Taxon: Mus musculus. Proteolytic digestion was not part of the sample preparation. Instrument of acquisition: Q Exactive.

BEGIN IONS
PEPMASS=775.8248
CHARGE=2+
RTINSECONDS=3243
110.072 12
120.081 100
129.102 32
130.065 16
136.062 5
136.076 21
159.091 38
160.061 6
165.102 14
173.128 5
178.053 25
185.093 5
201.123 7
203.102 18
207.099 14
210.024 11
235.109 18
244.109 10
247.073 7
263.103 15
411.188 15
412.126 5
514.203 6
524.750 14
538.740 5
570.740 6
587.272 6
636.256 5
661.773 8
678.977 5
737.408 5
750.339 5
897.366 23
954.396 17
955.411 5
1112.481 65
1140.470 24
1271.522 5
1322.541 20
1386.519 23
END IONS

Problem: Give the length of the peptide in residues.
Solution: 12 amino acid residues.

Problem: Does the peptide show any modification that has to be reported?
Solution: Modified: yes (oxidation on M7 and amidation on the C-terminus).

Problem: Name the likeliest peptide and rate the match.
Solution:
1. ISDRDYM[Oxidation]GWMDF-[Amidated] (prob. 0.99)

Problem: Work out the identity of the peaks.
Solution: 120.081: imm(F), 136.076: imm(Y), 159.091: imm(W), 165.102: y1+, 173.128: a2+, 201.123: b2+, 244.109: internal GW, 247.073: internal MD, 570.740: b9++, 587.272: b5+, 636.256: b10++, 750.339: b6+, 897.366: b7+, 954.396: b8+, 1112.481: a9+, 1140.470: b9+, 1271.522: b10+, 1322.541: b11-CH4SO+, 1386.519: b11+

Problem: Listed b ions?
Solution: b2, b5, b6, b7, b8, b9, b10 and b11.